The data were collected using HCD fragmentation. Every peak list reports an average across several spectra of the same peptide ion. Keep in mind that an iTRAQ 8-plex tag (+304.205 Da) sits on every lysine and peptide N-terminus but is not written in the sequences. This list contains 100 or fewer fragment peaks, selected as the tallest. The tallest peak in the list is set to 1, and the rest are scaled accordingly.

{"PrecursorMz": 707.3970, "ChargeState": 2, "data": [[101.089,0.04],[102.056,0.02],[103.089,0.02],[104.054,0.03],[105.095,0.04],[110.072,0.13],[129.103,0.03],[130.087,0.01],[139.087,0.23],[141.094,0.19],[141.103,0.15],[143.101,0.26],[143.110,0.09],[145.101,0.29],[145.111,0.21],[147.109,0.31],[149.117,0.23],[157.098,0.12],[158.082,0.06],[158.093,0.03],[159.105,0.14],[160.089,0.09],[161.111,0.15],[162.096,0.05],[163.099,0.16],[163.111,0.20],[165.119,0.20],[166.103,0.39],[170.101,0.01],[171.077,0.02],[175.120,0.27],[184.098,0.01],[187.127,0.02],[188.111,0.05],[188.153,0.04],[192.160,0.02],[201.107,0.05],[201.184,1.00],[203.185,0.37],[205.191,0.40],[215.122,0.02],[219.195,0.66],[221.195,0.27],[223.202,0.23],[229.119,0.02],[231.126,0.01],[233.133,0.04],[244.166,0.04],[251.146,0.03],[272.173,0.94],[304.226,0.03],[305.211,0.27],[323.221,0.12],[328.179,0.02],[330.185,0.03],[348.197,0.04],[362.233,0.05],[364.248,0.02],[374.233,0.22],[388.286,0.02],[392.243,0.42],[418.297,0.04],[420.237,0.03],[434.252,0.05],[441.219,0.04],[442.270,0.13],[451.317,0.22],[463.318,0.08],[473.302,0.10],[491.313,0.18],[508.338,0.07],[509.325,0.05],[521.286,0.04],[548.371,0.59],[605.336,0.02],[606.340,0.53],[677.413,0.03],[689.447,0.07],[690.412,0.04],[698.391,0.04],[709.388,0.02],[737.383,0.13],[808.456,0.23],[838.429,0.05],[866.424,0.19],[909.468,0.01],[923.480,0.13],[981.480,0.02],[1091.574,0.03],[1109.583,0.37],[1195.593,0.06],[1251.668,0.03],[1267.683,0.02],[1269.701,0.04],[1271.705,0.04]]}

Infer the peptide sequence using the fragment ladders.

With m/z 707.3970 and charge 2+, the precursor has a neutral mass of 1412.779 Da.

Starting from water plus a proton (19.018), the y series reads from the C-terminus:
y1 451.317: +432.299 = K(+304.21)
y2 548.371: +97.054 = P
y3 677.413: +129.042 = E
y4 808.456: +131.043 = M
y5 923.480: +115.024 = perhaps D
Mass difference, last y ion to MH+: 490.31 = a gap, perhaps S + V, after taking off the terminal +304.21

Start at 1.007 (a proton) and follow the b series from the N-terminus:
b1 392.243: +391.236 = S with the terminal +304.21
b2 491.313: +99.070 = V
b3 606.340: +115.027 = perhaps D
b4 737.383: +131.043 = M
b5 866.424: +129.041 = E
The gap from the last b ion to the whole peptide (MH+, less water) is 529.35, which corresponds to a gap, perhaps K(+304.21) + P

That gives SV[115.027 Da]MEPK; these steps do not settle the rest.

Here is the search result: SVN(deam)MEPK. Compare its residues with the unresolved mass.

The gap of 115.027 is N(deam), calculated 115.027.
Whole peptide: calculated 1412.779 Da, measured 1412.779.

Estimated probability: 0.99
Assignments:
102.056  imm E
104.054  imm M
305.211  cleaved tag
364.248  a1
392.243  b1
451.317  y1
463.318  a2
473.302  b2-H2O
491.313  b2
548.371  y2
606.340  b3
677.413  y3
698.391  precursor-H2O^2
709.388  a4
737.383  b4
808.456  y4
838.429  a5
866.424  b5
923.480  y5